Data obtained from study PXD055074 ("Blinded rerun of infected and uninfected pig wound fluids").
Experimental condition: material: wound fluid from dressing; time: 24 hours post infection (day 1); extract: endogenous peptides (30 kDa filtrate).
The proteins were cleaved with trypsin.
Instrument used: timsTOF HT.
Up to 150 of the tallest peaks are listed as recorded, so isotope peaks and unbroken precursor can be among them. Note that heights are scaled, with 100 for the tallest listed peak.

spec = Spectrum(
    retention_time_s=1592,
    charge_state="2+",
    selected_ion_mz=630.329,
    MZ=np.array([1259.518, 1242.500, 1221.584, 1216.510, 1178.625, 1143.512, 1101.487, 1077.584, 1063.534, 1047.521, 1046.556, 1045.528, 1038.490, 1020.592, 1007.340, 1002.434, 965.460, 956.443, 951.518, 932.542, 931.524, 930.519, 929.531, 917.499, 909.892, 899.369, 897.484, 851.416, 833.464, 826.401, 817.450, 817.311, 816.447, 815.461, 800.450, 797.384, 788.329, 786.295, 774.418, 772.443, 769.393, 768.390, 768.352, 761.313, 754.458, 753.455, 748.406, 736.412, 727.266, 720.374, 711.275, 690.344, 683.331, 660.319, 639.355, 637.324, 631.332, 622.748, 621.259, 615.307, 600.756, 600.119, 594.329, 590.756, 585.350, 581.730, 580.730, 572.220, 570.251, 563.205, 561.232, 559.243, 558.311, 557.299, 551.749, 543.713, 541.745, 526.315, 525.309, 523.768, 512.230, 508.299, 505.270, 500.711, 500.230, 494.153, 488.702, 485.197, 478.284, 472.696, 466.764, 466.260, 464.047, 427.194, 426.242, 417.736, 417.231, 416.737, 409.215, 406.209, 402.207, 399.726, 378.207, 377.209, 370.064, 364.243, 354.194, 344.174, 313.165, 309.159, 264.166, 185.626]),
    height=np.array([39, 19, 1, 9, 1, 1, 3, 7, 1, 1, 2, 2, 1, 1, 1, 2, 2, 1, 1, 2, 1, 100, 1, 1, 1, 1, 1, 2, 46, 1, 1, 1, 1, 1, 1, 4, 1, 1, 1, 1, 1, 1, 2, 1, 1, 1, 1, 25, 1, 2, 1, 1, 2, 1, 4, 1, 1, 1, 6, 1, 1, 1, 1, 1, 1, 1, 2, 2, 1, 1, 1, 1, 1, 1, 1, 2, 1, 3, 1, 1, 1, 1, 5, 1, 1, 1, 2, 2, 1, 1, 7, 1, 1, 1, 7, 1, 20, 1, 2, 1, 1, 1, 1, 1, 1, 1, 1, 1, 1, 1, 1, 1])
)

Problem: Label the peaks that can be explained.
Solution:
mz,ion
426.242,y4
525.309,y5
639.355,y6
736.412,y7
833.464,y8
417.231,y8++
930.519,y9
1077.584,y10
427.194,b4
409.215,y4-NH3
816.447,y8-NH3
406.209,int. PPPN
417.736,y8++ iso1
817.450,y8-NH3 iso1
931.524,y9 iso1

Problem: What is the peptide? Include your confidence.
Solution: (pyro)-QAFPPPNVPGPR 0.99

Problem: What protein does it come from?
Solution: Prophenin and tritrpticin precursor (P51524), residues 130 to 141 (not unique: other genes encoding it, 1).

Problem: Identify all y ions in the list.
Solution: y4, y5, y6, y7, y8, y9 and y10.

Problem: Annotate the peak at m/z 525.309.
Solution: For m/z 525.309, the assignment is y5: the last 5 residues (VPGPR), charge 1+.